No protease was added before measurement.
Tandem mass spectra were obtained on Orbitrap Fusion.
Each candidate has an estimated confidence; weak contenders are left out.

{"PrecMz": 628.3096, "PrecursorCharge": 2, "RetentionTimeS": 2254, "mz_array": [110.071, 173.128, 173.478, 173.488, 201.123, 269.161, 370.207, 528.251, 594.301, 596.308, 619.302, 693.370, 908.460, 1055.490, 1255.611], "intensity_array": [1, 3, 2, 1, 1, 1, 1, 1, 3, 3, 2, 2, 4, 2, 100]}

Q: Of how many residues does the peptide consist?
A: 11 residues.

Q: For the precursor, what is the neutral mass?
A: Take the m/z, subtract 1.00728, multiply what remains by 2, and you get 1254.605 Da.

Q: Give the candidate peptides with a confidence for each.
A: {"SLM[+15.9949]SQVSHTHL": "99%"}

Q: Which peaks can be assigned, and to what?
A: imm H = 110.071 | a(2) = 173.128 | b(2) = 201.123 | y(2) = 269.161 | y(3) = 370.207 | y(9)++ = 528.251 | y(5) = 594.301 | precursor-CH4SO++ = 596.308 | precursor-H2O++ = 619.302 | y(6) = 693.370 | y(8) = 908.460 | y(9) = 1055.490 | precursor = 1255.611

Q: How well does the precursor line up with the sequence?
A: +1.6 ppm, based on a calculated m/z of 628.3086.

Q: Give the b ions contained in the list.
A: b2.

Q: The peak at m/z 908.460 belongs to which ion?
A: Peak at m/z 908.460, assigned y(8): the last 8 residues (SQVSHTHL), charge 1+.

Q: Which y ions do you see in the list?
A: y2, y3, y5, y6, y8 and y9.